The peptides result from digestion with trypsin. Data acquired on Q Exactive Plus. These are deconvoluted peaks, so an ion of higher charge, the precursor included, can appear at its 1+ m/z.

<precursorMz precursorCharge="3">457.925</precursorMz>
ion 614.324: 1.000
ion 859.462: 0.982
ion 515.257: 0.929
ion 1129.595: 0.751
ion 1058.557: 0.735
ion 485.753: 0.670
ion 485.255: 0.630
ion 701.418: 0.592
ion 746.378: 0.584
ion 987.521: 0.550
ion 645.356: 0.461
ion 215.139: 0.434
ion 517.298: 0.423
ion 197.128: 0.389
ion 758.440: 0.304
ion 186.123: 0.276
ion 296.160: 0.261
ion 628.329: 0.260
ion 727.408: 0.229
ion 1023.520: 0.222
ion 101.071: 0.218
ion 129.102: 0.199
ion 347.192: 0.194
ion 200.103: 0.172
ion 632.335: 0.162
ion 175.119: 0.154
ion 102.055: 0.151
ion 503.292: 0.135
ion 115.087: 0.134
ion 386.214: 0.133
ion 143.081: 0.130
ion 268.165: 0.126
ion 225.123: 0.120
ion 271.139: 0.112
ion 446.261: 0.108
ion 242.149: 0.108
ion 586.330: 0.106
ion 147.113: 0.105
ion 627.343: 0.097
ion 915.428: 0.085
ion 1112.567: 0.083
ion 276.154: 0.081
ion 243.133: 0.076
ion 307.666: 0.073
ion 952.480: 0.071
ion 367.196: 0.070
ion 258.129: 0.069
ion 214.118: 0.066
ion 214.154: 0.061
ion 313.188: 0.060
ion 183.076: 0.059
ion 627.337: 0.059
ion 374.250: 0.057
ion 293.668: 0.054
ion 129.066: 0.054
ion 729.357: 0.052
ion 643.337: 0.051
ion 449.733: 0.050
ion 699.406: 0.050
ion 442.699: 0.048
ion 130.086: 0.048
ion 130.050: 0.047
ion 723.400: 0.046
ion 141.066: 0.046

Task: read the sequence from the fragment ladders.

Converting the precursor at m/z 457.925 (3+) to neutral mass gives 1370.753 Da.

y series (read from the C-terminus; start 19.018, water plus a proton):
y1 147.113: +128.095 = K
y2 276.154: +129.041 = E
y3 347.192: +71.038 = A
y4 446.261: +99.069 = V
y5 517.298: +71.037 = A
y6 645.356: +128.058 = Q
y7 758.440: +113.084 = L/I
Last y ion to MH+: 613.32 = an unassigned stretch

From a start of one proton (1.007), the b ions read from the N-terminal end:
b(n) 386.214: +385.207 = an unassigned stretch
b(n) 515.257: +129.043 = E
b(n) 614.324: +99.067 = V
b(n) 727.408: +113.084 = L/I

That gives {385.207}EVLQAVAEK; these steps do not settle the rest. L stands for leucine or isoleucine, which have the same mass.

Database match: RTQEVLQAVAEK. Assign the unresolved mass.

385.207 = RTQ (calculated 385.207)
The whole peptide comes to 1370.752 Da, against 1370.753 measured.

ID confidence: very strong
Ion assignments:
- imm(Q), 101.071
- imm(E), 102.055
- y1-H2O, 129.102
- y1-NH3, 130.086
- y1, 147.113
- AVA internal, 242.149
- b4²⁺, 258.129
- y2, 276.154
- b5²⁺, 307.666
- LQA internal, 313.188
- y3, 347.192
- b3, 386.214
- y4, 446.261
- b4, 515.257
- y5, 517.298
- a5, 586.330
- b5, 614.324
- y6-H2O, 627.343
- y6-NH3, 628.329
- y6, 645.356
- b6, 727.408
- y7, 758.440